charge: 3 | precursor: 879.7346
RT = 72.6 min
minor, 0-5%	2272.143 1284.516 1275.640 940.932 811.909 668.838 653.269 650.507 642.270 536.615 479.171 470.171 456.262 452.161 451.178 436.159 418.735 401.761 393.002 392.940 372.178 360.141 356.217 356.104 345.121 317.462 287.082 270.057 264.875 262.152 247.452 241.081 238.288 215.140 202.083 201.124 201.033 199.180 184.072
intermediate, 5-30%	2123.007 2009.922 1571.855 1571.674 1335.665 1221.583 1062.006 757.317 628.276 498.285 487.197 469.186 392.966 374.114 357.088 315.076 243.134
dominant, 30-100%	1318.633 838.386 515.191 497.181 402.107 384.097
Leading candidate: C(pyrocam)GNSILEEETWPPFRPVGYC(cam)SR 75%
Observed mass: 2636.182 Da
Fragment matches: 384.097 -> b4-H2O, 497.181 -> b5-H2O, 402.107 -> b4, 1318.633 -> y11-NH3, 838.386 -> y7, 515.191 -> b5, 315.076 -> b3, 1335.665 -> y11, 2123.007 -> y17, 1062.006 -> y17++, 2009.922 -> y16, 628.276 -> b6, 487.197 -> a5, 374.114 -> a4, 498.285 -> internal PPFR, 1221.583 -> y10-NH3, 243.134 -> internal LE, 757.317 -> b7, 201.033 -> b2, 262.152 -> y2, 1284.516 -> b11-H2O, 811.909 -> y13++, 372.178 -> internal LEE, 940.932 -> y15++, 642.270 -> y5, 360.141 -> internal EET, 287.082 -> a3, 202.083 -> internal NS, 356.217 -> internal ILE, 215.140 -> internal LE-CO, 201.124 -> internal SI, 184.072 -> internal NS-H2O

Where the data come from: Sample from Schistosoma mansoni. Conditions of this sample: material: esophageal fragment; time: adult, 45 days after mouse infection. enzyme=trypsin.